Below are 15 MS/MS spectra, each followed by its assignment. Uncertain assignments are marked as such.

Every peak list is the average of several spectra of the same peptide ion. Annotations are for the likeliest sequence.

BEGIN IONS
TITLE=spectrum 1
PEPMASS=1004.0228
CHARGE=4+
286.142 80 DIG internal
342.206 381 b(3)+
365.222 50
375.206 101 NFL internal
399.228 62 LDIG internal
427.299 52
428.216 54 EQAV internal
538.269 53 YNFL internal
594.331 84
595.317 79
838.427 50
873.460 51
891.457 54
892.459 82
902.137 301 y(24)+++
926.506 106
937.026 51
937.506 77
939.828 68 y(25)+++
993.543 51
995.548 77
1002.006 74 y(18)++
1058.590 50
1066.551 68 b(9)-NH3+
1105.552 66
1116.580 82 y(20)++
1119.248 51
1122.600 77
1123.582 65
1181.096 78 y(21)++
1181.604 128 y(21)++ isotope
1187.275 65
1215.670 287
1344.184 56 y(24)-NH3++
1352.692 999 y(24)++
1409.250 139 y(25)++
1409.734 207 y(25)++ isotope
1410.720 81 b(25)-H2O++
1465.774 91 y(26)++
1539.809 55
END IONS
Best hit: LLDIGFYNFLIPFVETKEEAEQAVASTRYPPEGIR
Probability: 60%

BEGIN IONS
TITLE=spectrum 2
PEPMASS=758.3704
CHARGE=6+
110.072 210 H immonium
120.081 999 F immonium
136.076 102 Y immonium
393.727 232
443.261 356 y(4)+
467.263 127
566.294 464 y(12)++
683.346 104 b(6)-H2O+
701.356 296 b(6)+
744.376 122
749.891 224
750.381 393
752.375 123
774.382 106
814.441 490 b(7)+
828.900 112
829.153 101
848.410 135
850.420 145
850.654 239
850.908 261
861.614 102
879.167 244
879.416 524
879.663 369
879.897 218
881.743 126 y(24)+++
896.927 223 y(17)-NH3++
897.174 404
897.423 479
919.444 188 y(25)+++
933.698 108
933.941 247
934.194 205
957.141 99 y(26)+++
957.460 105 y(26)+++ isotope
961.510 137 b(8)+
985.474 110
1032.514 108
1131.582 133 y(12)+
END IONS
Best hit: LENRSTLFADSFASHLLTYGGEYYRQEQHPGGATTGFPQAK
Probability: 60%

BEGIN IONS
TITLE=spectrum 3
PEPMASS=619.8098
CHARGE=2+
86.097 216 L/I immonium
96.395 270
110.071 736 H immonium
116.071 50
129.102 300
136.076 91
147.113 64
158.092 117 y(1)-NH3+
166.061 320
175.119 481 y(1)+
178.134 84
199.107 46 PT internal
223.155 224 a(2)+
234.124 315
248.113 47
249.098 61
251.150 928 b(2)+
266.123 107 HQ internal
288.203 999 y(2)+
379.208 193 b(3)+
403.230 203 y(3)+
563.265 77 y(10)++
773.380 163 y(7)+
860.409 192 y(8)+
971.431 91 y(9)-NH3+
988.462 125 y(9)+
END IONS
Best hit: LHQSPTGN[Deamidated]DIR
Probability: 99%
Explained intensity: 75%

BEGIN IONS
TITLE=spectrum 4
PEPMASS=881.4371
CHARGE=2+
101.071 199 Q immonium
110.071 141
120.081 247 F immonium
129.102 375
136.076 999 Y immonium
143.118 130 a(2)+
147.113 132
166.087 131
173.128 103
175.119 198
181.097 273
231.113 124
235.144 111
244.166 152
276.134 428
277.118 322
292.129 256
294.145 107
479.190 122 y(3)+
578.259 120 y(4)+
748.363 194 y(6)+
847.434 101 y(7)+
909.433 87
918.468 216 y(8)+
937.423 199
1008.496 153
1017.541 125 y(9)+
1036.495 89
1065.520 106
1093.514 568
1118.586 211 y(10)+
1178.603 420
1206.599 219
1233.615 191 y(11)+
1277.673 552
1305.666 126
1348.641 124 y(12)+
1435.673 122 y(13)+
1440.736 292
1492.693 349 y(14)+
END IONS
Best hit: LGVGSDDTVAVGIVYQF + a sodium ion in place of a proton (+21.982 Da) (site open)
Probability: 99%

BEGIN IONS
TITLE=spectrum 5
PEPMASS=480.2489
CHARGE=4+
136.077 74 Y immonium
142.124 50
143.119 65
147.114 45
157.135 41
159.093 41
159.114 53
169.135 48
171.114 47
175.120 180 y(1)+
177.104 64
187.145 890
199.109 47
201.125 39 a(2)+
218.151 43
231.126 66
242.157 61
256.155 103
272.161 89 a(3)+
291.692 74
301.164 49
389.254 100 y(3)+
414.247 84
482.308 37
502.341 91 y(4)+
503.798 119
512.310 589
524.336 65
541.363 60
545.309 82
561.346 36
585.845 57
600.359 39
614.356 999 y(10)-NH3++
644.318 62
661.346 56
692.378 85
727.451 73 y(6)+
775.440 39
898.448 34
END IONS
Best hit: LDAMENPEKYPQLTIR
Probability: 90%
Explained intensity: 34%

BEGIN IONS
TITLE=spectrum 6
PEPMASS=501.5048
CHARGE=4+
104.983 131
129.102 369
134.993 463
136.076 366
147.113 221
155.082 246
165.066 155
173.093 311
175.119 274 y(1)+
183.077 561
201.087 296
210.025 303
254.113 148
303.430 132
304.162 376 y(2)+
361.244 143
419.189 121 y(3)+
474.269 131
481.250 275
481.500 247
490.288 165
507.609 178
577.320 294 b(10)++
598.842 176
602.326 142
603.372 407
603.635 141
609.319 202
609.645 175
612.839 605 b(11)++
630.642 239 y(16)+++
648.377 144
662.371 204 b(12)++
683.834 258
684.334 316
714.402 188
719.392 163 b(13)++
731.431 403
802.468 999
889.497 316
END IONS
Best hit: LGDRVEVRVEAVNM[Oxidation]DER
Probability: 99%
Explained intensity: 21%

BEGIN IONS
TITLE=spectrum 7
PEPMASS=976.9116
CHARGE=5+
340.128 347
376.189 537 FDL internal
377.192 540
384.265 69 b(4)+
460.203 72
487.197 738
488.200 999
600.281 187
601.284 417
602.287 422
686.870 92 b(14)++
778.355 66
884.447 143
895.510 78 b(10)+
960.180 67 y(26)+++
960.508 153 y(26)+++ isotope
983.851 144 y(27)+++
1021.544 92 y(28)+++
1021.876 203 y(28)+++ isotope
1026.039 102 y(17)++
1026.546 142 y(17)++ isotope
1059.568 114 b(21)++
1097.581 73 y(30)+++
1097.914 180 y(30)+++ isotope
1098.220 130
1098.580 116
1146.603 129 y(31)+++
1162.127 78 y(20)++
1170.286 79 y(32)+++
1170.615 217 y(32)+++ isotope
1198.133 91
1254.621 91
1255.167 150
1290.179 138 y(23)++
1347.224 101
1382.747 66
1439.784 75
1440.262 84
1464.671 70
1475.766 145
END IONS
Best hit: LKAAPGSQAAYSNLAFDLLADALANASGKPYTQLFEEQITRPLGMK
Probability: 90%
Explained intensity: 35%

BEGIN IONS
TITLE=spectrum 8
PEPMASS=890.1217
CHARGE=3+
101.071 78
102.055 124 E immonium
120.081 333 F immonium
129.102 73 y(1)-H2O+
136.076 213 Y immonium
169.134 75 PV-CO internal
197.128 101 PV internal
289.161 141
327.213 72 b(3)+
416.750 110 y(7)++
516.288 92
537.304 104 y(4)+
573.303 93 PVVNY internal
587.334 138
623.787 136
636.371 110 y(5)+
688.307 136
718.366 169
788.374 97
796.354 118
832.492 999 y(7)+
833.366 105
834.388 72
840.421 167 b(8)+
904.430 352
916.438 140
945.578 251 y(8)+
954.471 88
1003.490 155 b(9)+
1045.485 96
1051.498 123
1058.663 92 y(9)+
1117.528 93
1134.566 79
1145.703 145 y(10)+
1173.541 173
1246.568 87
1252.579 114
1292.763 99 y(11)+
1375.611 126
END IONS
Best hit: LGRPTEGEYN[Deamidated]EEFSLLPVVNYLK
Probability: 90%
Explained intensity: 55%

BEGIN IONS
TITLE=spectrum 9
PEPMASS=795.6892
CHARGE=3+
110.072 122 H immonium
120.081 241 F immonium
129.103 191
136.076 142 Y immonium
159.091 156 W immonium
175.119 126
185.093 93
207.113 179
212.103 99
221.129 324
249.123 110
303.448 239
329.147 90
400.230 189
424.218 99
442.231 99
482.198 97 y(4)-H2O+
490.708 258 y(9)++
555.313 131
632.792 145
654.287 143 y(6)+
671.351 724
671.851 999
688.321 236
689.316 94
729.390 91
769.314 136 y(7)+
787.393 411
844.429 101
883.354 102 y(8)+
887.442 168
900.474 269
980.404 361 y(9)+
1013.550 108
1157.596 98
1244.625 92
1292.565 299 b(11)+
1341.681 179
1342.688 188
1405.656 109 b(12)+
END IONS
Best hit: LGWSQYHDTGFIPNN[Deamidated]GPTHEN
Probability: 90%
Explained intensity: 27%

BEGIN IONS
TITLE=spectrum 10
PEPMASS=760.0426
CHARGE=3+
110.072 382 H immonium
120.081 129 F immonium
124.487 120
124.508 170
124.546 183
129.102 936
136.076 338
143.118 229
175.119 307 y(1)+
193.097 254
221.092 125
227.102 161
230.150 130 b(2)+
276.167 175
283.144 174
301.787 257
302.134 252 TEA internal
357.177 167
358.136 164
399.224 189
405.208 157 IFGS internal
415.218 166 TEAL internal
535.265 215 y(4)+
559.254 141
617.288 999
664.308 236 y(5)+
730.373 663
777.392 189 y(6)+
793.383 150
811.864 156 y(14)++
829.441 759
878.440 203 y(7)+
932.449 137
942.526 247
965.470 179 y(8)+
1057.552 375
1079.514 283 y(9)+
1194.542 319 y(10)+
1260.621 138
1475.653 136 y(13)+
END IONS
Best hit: KTEALIFGSHDNSTLEMTQR
Probability: 99%
Explained intensity: 32%

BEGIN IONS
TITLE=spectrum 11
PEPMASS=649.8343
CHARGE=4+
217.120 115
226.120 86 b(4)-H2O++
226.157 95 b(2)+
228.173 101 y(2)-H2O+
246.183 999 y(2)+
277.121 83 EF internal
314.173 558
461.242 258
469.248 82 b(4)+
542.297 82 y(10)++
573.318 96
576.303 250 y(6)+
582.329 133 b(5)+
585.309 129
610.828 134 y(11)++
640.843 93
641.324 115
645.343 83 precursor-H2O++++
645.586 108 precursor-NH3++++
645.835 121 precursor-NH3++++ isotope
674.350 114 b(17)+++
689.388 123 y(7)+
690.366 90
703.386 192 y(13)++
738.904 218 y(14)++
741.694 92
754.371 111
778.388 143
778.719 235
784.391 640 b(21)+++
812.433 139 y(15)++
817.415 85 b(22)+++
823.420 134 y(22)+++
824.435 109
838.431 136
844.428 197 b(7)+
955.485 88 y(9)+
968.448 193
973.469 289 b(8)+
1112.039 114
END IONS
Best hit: KPQDLFDEFAGKHKEHLGTGDVK
Probability: 99%
Explained intensity: 64%

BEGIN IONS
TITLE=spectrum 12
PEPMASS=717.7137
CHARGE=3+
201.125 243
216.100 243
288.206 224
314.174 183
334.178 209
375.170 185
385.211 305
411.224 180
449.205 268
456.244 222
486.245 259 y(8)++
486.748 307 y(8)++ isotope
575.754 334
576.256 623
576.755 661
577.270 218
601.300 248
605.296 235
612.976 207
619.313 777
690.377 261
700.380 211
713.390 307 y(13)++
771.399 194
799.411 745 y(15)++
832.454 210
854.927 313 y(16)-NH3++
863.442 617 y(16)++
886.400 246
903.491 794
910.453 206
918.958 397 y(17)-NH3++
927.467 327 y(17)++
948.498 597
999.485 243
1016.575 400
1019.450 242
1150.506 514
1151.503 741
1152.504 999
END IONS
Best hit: LAIQQGDAALKANNPDRAER
Probability: 90%
Explained intensity: 22%

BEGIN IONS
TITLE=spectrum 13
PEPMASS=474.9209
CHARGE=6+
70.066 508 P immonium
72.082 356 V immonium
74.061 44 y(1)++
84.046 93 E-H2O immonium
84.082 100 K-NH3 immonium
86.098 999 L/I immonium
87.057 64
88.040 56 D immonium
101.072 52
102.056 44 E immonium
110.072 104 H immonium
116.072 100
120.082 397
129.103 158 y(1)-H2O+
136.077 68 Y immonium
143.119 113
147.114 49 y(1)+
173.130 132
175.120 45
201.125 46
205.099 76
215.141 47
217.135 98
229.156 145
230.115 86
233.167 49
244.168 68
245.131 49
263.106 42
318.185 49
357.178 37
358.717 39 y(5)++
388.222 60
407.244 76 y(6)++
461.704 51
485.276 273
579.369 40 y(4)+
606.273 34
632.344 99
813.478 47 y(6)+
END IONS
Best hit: LKDLHPELEVIGTN[Deamidated]ADDAVPHYLRK
Probability: 60%

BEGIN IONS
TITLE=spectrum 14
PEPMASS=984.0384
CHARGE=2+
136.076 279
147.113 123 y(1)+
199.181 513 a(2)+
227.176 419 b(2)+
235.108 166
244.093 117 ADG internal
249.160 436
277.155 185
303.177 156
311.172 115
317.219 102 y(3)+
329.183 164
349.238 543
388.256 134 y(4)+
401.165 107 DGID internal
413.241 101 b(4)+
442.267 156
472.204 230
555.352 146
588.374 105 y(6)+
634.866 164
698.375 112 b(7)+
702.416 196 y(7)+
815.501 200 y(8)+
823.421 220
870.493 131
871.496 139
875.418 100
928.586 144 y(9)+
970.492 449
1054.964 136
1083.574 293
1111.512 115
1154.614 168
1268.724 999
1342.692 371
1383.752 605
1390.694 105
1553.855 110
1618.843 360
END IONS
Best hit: LIADGIDPN[Deamidated]ELLNSLAAVK
Probability: 99%
Explained intensity: 25%

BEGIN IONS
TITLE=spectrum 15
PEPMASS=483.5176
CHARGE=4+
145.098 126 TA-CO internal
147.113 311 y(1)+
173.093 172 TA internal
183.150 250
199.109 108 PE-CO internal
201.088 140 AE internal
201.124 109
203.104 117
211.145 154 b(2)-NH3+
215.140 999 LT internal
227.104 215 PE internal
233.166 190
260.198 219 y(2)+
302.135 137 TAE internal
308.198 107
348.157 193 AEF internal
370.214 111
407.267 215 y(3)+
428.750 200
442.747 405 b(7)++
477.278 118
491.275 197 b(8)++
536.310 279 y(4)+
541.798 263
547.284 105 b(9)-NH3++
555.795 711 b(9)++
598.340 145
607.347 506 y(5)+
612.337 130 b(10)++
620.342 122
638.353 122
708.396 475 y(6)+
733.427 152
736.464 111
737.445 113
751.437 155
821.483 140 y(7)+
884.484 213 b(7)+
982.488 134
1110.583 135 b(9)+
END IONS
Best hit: KVEERELPELTAEFIK
Probability: 99%
Explained intensity: 71%

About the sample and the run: The sample derives from Escherichia coli. Fragmentation: HCD.